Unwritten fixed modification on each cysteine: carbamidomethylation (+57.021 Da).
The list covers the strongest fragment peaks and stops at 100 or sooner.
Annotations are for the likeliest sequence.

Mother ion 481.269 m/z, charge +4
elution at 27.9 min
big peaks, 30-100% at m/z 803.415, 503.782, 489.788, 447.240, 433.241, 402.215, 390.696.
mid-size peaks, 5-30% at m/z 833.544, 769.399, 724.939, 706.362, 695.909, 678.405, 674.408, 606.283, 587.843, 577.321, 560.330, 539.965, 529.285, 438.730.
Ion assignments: 577.321: y5+, 706.362: y6+, 803.415: y7+, 402.215: y7++, 529.285: b4+, 390.696: b6++, 447.240: b7++, 503.782: b8++, 560.330: b9++, 438.730: b7-NH3++
Best candidate: RRTDHNLLIPESELTK
Est. probability: 0.90
Modified residues: none
Elemental formula: C82H140N26O27
Monoisotopic mass: 1921.0381 Da
Explained intensity: 67%
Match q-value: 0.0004
Observed mass: 1921.047 Da

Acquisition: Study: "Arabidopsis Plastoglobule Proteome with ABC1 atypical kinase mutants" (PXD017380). Species sampled: Arabidopsis thaliana. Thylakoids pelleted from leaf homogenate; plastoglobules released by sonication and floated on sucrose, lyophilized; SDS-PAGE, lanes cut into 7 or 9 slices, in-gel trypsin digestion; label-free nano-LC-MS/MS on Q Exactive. Sample details: strain: Col-0; time: 2.5 weeks growth; medium: soil, 16 hour photoperiod. Digest: trypsin. Acquired on Q Exactive.